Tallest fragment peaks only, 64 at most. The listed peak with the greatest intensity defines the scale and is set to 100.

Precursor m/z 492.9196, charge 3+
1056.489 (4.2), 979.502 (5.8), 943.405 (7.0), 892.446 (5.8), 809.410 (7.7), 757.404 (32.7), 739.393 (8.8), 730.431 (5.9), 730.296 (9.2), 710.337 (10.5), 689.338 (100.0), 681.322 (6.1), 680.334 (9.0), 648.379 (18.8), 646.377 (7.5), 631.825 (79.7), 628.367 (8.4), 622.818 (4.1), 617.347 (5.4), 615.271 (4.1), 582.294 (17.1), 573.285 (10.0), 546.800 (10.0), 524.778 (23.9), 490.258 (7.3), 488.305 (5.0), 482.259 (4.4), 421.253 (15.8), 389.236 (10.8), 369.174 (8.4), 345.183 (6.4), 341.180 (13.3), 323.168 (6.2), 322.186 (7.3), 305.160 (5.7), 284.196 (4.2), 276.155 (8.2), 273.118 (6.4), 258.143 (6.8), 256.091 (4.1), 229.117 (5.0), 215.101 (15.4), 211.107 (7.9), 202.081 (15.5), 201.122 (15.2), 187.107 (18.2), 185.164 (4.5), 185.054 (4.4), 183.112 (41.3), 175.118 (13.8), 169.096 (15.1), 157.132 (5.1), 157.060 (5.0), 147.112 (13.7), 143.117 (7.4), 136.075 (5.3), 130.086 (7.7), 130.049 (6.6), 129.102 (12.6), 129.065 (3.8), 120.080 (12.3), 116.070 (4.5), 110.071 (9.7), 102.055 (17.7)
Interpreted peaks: imm(E) 102.055, imm(F) 120.080, y1 175.118, a2 187.107, b2 215.101, y2-NH3 305.160, y2 322.186, y3 421.253, y9++ 524.778, y10-H2O++ 573.285, y10++ 582.294, y11-H2O++ 622.818, y11++ 631.825, y6 648.379, y12-H2O++ 680.334, y12++ 689.338, y8 892.446, b9 943.405, b10 1056.489
Peptide call: VDVDREN(+0.98)GGIVFR
Confidence in the match: almost certain
Alternatives: none found
PTMs: deamidation on N7 | Chemical formula: C63H101N19O22 | Calculated mass: 1475.7369 Da | Intensity explained: 49% | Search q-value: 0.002 | Protein match: Ribosomal processing cysteine protease Prp (GXM18_02665, A0ABX6J336) | Species: Blautia producta | Observed mass: 1475.737 Da

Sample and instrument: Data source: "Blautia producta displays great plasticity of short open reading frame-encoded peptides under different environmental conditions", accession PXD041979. Biological source: Blautia producta ATCC 27340 = DSM 2950. These conditions combined YCFA or BHI medium, different pH values and supplements (yeast extract, short-chain fatty acids or LPS). Full proteomes and low-molecular-weight fractions (after acidic or basic depletion of large proteins) were analysed by bottom-up proteomics, and two conditions were also analysed by top-down proteomics. Recorded for this sample: strain: DSM 2950; genome: CP039126; material: cells; time: exponential phase; medium: YCFA; extract: low-molecular-weight fraction, basic depletion (ACN/TEAB). The protease here was trypsin. The method of fragmentation was HCD.